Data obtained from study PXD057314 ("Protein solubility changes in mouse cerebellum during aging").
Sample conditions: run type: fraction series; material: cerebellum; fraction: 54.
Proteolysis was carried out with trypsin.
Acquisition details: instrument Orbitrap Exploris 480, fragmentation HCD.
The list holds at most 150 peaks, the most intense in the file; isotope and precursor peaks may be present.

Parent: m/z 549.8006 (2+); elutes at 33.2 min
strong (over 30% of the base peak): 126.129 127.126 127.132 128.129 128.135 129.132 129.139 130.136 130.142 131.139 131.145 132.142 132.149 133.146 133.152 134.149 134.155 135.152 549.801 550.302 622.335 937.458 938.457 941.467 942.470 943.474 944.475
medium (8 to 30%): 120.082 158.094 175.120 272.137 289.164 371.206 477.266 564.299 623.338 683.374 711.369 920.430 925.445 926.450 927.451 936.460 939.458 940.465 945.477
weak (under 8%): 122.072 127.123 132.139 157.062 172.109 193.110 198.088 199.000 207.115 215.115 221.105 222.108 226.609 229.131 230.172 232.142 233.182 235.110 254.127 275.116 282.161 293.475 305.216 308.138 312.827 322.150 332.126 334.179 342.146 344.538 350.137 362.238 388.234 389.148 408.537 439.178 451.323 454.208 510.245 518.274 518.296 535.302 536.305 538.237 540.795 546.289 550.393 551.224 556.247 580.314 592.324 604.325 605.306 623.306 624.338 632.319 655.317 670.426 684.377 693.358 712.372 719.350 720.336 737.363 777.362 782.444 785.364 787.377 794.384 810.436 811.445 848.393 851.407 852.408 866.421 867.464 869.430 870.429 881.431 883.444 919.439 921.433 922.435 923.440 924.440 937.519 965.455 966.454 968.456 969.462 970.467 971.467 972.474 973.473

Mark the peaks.
y1 = 175.120; y2 = 232.142; y3 = 289.164; y4 = 388.234; y5 = 535.302; y6 = 622.335; y7 = 737.363; b1 = 362.238; b2 = 477.266; b3 = 564.299; b4 = 711.369; b5 = 810.436; b6 = 867.464; y1-17 = 158.094; y2-17 = 215.115; y3-17 = 272.137; y4-17 = 371.206; y5-17 = 518.274; y6-18 = 604.325; y6-17 = 605.306; y7-18 = 719.350; y7-17 = 720.336; b3-18 = 546.289; b4-18 = 693.358; a4 = 683.374; a5 = 782.444; prec-18^2 = 540.795; prec^2 = 549.801; internal DSF-18 = 332.126; internal SFV = 334.179; internal DSF = 350.137; imm. F = 120.082; tag ion = 305.216; reporter ion = 126.129; reporter ion = 127.123; reporter ion = 127.126; reporter ion = 127.132; reporter ion = 128.129; reporter ion = 128.135; reporter ion = 129.132; reporter ion = 129.139; reporter ion = 130.136; reporter ion = 130.142; reporter ion = 131.139; reporter ion = 131.145; reporter ion = 132.139; reporter ion = 132.142; reporter ion = 132.149; reporter ion = 133.146; reporter ion = 133.152; reporter ion = 134.149; reporter ion = 134.155; reporter ion = 135.152; y5 isotope = 536.305; prec^2 isotope = 550.302; y6 isotope = 623.338; y6 2nd isotope = 624.338; a4 isotope = 684.377; b4 isotope = 712.372; b5 isotope = 811.445

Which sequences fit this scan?
(+304.21)-GDSFVGGR, very high, 99%

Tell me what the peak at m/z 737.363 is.
The identity of the m/z 737.363 peak is y7: the last 7 residues (DSFVGGR), charge 1+.

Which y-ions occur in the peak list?
y1, y2, y3, y4, y5, y6 and y7.